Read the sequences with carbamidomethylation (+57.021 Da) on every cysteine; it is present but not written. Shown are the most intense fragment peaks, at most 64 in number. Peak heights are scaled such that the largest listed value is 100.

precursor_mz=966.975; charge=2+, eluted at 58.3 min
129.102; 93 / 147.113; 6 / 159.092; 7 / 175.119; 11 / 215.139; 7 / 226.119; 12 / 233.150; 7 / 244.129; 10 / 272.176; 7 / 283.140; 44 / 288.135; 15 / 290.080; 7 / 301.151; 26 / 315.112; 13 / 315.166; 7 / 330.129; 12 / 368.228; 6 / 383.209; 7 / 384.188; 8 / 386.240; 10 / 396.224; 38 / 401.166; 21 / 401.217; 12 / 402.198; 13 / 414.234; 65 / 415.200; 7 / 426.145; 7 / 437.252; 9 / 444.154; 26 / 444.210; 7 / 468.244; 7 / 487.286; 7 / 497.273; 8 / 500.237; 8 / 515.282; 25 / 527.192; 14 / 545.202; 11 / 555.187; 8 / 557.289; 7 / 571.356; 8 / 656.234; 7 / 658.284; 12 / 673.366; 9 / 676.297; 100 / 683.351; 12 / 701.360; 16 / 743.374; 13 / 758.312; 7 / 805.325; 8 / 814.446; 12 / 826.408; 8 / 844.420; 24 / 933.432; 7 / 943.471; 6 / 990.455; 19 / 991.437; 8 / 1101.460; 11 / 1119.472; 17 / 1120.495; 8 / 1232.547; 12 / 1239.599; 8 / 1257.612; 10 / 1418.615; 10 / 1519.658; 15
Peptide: GDKITWIEGKEPGCETI (99%)
PTMs: only the fixed ones
Share of listed intensity explained: 56%
Backbone bonds with an ion: 9 of 16
Neutral mass: 1931.935 Da
Peaks accounted for: 233.150 (y2), 676.297 (y6), 933.432 (y8), 990.455 (y9), 301.151 (b3), 414.234 (b4), 515.282 (b5), 701.360 (b6), 814.446 (b7), 215.139 (y2-18), 658.284 (y6-18), 283.140 (b3-18), 396.224 (b4-18), 497.273 (b5-18), 683.351 (b6-18), 386.240 (a4), 487.286 (a5), 673.366 (a6), 244.129 (internal DK), 288.135 (internal TW), 290.080 (internal CE), 315.112 (internal PGC), 315.166 (internal EGK), 383.209 (internal ITW-18), 401.217 (internal ITW), 444.154 (internal EPGC), 444.210 (internal EGKE), 545.202 (internal PGCET), 159.092 (immonium W)

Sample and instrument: The sample derives from Homo sapiens. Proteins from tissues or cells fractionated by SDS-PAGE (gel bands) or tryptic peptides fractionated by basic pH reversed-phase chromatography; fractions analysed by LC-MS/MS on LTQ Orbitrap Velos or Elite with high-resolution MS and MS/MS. Experimental condition: clinical group: histologically normal; time: fetal; material: liver; extract: basic reversed-phase peptide fractionation; method: basic reversed-phase fractionation, LTQ Orbitrap Elite; fraction: 30. Fragmentation was carried out by HCD.